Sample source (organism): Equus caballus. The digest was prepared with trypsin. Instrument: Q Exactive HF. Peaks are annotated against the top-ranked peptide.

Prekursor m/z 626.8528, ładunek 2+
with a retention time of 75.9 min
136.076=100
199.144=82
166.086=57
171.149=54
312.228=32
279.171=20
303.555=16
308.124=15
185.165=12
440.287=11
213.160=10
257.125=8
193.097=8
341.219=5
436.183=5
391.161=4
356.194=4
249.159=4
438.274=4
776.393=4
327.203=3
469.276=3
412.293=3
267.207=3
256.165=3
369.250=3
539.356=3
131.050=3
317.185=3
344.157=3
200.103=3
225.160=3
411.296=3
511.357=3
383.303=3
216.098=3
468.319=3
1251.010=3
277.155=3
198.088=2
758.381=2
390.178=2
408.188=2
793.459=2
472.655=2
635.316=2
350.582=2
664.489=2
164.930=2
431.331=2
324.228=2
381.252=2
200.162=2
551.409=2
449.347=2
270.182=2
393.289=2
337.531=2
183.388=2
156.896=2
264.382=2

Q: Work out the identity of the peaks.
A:
166.086: y1
279.171: y2
199.144: b2
312.228: b3
411.296: b4
468.319: b5
539.356: b6
393.289: b4-H2O
793.459: b9-H2O
171.149: a2
383.303: a4
511.357: a6
185.165: int VL-CO
198.088: int QS-H2O
200.103: int AQ
213.160: int VL
216.098: int QS
249.159: int YL-CO
257.125: int GAQ
270.182: int LVG
277.155: int YL
308.124: int SGY
341.219: int LVGA
344.157: int GAQS
356.194: int VGAQ
369.250: int VLVG
436.183: int QSGY
136.076: imm(Y)

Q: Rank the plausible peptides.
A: VVLVGAQSGYLF (0.99)